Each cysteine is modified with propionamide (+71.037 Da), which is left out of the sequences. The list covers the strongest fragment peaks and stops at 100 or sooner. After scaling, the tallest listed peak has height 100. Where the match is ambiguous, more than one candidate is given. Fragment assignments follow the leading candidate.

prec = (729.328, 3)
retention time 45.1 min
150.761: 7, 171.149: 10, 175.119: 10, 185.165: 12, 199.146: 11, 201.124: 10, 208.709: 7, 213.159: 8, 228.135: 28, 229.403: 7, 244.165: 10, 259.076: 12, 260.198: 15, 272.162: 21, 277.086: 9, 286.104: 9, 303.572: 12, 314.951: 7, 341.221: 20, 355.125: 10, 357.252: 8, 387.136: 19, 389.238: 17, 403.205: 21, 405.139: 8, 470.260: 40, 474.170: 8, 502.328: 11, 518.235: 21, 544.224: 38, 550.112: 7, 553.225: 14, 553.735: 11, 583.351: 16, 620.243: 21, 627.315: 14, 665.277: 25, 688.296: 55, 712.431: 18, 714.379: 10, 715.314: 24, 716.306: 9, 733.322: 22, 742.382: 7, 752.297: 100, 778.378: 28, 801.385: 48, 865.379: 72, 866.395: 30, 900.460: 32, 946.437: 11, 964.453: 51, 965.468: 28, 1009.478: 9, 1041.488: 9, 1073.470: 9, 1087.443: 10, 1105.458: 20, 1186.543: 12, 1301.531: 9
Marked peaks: [(752.297, "y6"), (865.379, "y7"), (964.453, "y8"), (801.385, "y7-64"), (900.460, "y8-64"), (665.277, "y5"), (715.314, "b6-18"), (733.322, "b6"), (403.205, "y3"), (620.243, "b5"), (518.235, "y4"), (1105.458, "b10-18"), (387.136, "b3-18"), (259.076, "b2-18"), (946.437, "y8-18"), (175.119, "y1"), (716.306, "b6-17"), (277.086, "b2"), (474.170, "b4-18"), (405.139, "b3")]
Top candidate: EM[+15.9949]QSQISDTSVVLSM[+15.9949]DNNR
Assignment confidence: confident
Mods: oxidation on M2 and oxidation on M15; Chemical formula: C85H144N26O37S2; Cleavages seen: 11 of 18; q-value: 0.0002; Protein: Keratin, type II cytoskeletal 8 (LOC515823, F1MU12); Location: 241-259; Species: Bos taurus; Neutral mass: 2184.962 Da; Residues the ladder does not order: E1-M2, S4-Q5, S7-V11

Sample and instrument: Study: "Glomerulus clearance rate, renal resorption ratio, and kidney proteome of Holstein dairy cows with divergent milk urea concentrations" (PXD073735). Species of origin: Bos taurus. Recorded for this sample: strain: German Holstein; material: kidney cortex and medulla; medium: total mixed ration, 15% crude protein. Proteins were digested with trypsin. The experiment used Q Exactive HF as its mass spectrometer.